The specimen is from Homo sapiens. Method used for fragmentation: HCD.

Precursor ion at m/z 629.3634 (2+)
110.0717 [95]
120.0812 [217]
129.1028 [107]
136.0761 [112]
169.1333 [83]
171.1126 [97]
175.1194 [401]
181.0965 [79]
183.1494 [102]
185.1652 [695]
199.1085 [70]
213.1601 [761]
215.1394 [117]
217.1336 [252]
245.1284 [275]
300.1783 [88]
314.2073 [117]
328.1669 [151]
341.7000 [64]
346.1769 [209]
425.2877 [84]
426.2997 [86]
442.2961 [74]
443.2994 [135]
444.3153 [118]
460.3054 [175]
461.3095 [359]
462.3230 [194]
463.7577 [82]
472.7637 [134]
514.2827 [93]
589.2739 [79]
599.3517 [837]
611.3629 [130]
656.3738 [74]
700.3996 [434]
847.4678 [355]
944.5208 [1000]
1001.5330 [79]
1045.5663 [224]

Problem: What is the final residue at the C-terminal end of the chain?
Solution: The residue is arginine (R).

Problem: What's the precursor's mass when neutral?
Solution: Multiplying (m/z − 1.00728) by 2 gives a neutral mass of 1256.712 Da.

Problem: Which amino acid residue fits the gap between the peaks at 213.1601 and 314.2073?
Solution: Observed 101.0472, residue mass 101.0477, matched to threonine (T).

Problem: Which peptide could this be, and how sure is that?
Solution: VLTPFTPVIDR
Conf.: very high, 99%

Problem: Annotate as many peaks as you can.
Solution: 120.0812 F immonium, 171.1126 internal-TP-CO, 175.1194 y1, 181.0965 internal-TP-H2O, 185.1652 a2, 199.1085 internal-TP, 213.1601 b2, 215.1394 internal-LT, 217.1336 internal-PF-CO, 245.1284 internal-PF, 300.1783 y5 2+, 314.2073 b3, 328.1669 internal-TPF-H2O, 341.7000 y6-H2O 2+, 346.1769 internal-TPF, 463.7577 y8-H2O 2+, 472.7637 y8 2+, 514.2827 y9-H2O 2+, 599.3517 y5, 700.3996 y6, 847.4678 y7, 944.5208 y8, 1045.5663 y9

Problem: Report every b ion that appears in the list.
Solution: b2 and b3.